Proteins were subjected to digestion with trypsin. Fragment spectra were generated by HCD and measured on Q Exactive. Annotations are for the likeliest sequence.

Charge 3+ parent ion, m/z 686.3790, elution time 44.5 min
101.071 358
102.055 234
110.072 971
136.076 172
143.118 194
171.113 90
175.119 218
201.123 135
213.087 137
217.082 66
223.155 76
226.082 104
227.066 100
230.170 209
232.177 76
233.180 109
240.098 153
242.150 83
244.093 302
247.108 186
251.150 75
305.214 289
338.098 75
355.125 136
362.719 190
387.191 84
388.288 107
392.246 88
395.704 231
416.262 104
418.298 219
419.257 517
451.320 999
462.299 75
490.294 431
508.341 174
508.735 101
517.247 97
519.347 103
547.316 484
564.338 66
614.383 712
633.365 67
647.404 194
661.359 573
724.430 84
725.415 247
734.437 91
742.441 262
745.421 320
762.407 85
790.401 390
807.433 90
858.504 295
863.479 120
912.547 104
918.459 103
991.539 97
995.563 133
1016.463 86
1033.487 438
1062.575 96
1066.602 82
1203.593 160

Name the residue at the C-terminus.
R = arginine.

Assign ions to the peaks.
175.119 [y1] | 416.262 [y3] | 745.421 [y6] | 858.504 [y7] | 995.563 [y8] | 1066.602 [y9] | 418.298 [b1] | 519.347 [b2] | 647.404 [b3] | 734.437 [b4] | 863.479 [b5] | 991.539 [b6] | 1062.575 [b7] | 101.071 [imm(Q)] | 102.055 [imm(E)] | 110.072 [imm(H)] | 305.214 [tag ion]

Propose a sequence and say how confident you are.
[TMTpro]-LTQSEQAHLSLELQR - firm